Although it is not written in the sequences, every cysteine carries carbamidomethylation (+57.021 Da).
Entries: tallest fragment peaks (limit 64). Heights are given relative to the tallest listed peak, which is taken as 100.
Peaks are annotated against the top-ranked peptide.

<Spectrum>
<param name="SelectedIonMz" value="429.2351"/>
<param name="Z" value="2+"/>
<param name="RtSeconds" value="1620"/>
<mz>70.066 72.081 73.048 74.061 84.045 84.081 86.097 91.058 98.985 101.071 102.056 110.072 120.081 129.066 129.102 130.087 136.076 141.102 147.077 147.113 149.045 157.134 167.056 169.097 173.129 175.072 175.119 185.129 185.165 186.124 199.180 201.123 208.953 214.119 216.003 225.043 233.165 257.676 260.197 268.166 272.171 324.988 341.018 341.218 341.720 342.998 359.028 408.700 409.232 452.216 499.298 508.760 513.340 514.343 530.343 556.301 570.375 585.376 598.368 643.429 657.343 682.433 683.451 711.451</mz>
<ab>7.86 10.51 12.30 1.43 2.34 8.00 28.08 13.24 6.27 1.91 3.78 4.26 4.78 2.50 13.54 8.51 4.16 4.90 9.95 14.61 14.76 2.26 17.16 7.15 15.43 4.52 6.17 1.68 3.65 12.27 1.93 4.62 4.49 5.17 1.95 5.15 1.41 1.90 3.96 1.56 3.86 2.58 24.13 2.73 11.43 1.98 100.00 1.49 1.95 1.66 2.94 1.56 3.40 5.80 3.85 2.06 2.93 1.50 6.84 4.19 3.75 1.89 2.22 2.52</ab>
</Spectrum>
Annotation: {"y1 +R": 175.119, "y2 +P": 272.171, "y3 +H": 409.232, "y4 +F": 556.301, "y5 +T": 657.343, "b2 +SL": 201.123, "a2": 173.129, "immonium P": 70.066, "immonium T": 74.061, "immonium L/I": 86.097, "immonium H": 110.072, "immonium F": 120.081}
Call: SLTFHPR (98%)
PTMs: none
Calculated monoisotopic mass: 856.4555 Da
Precursor error: +0.1 ppm
Explained intensity: 18%
Bond coverage: 5 of 6
Source protein: Spliceosomal protein sap, putative (Esi_0058_0037, D7G4R9)
Location: 955-961
Protein's organism: Ectocarpus siliculosus
Order not fixed by the main ion series: S1-L2

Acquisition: Source organism: Ectocarpus siliculosus. The sample: strain: Ec32; material: histones from isolated nuclei; extract: acid-extracted histones, SDS-PAGE gel band, protease digest. Proteolysis: trypsin. Acquisition details: instrument Q Exactive HF-X, fragmentation HCD.